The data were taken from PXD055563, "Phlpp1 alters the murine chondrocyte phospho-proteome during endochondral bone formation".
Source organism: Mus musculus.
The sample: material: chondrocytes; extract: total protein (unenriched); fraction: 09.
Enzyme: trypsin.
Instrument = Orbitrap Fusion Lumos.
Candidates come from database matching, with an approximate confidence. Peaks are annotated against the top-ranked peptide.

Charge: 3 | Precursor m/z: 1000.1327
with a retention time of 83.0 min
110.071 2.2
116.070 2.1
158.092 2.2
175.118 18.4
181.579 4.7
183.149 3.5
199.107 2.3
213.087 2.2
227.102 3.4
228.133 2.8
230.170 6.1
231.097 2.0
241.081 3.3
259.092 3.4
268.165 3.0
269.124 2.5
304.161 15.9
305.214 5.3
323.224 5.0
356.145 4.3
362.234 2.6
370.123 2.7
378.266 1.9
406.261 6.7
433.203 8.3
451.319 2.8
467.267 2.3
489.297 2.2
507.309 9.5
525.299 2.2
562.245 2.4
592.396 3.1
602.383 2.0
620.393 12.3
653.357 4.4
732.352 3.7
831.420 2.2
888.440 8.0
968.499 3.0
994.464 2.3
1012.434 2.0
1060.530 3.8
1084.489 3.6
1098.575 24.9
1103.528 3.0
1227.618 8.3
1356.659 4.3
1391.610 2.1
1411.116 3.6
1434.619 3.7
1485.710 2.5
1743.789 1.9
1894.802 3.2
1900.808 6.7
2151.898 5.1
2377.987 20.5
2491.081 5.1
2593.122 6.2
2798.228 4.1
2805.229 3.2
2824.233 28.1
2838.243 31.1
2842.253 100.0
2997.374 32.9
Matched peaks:
y1	175.118
y2	304.161
y3	433.203
y4	562.245
y6	732.352
y7	831.420
y8	888.440
y10	1098.575
y11	1227.618
y12	1356.659
y13	1485.710
y15	1743.789
y17 2+	1012.434
y22	2593.122
b1	406.261
b2	507.309
b3	620.393
b13	1900.808
y1-NH3	158.092
b2-H2O	489.297
b3-H2O	602.383
a1	378.266
a3	592.396
precursor-NH3 3+	994.464
internal GVA	228.133
internal PIG	268.165
internal PEE	356.145
cleaved tag	305.214
Peptide: [TMTpro]-TTIPEEEEEEEEEPIGVAVEEER and a sodium ion in place of a proton (+21.982 Da), position not fixed by the fragments
ID confidence: fairly high, 90%
From protein: Lamin-B1 (Lmnb1, P14733); Location: 549-571; Protein's organism: Mus musculus; Precursor neutral mass: 2997.376 Da